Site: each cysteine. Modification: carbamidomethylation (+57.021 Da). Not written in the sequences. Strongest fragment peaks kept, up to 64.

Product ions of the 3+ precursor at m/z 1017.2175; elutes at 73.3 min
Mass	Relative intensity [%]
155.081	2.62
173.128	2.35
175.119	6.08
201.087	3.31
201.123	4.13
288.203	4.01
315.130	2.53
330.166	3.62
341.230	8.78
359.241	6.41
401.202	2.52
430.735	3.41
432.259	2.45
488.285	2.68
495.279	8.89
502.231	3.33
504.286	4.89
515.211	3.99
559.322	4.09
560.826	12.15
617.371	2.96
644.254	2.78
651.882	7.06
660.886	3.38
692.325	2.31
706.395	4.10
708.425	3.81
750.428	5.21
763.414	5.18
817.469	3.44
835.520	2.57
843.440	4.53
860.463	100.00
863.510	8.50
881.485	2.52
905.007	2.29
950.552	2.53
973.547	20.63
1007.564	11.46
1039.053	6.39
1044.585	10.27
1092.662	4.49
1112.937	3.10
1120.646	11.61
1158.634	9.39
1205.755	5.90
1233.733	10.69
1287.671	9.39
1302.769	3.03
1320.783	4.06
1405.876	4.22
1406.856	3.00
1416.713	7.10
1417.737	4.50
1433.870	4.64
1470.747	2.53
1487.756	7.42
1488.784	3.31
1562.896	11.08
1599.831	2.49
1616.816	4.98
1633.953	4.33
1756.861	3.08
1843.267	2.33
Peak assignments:
* 175.119 = y1 +R
* 288.203 = y2 +L
* 359.241 = y3 +A
* 488.285 = y4 +E
* 559.322 = y5 +A
* 706.395 = y6 +F
* 763.414 = y7 +G
* 860.463 = y8 +P
* 430.735 = y8 2+
* 973.547 = y9 +L
* 1044.585 = y10 +A
* 1158.634 = y11 +N
* 1287.671 = y12 +E
* 1416.713 = y13 +E
* 1487.756 = y14 +A
* 341.230 = b3 +ALR
* 750.428 = b8
* 863.510 = b9 +L
* 432.259 = b9 2+
* 950.552 = b10 +S
* 1007.564 = b11 +G
* 504.286 = b11 2+
* 1120.646 = b12 +L
* 560.826 = b12 2+
* 1233.733 = b13 +L
* 617.371 = b13 2+
* 660.886 = b14 2+ +S
* 1562.896 = b16 +LE
* 817.469 = b17 2+ +A
* 1039.053 = b21 2+
* 843.440 = y8-NH3
* 495.279 = b11-H2O 2+
* 651.882 = b14-H2O 2+
* 708.425 = b15-H2O 2+
* 835.520 = a9
* 155.081 = int(GP)
* 173.128 = int(LS-CO)
* 201.087 = int(EA)
* 201.123 = int(LS)
* 315.130 = int(ENA)
* 330.166 = int(SLE)
* 401.202 = int(SLEA)
* 502.231 = int(PGFAE)
Possible identities: {"ALRPSGPALSGLLSLEAEENALPGFAEALR": "99%"}
Intensity explained: 83%; Backbone bonds with an ion: 22 of 29; From protein: Phosphopantothenate--cysteine ligase (PPCS, Q9HAB8); Order not fixed by the main ion series: A1-R3, P4-A8, L15-E16

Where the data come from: Sample species: Homo sapiens. Fragmentation: HCD.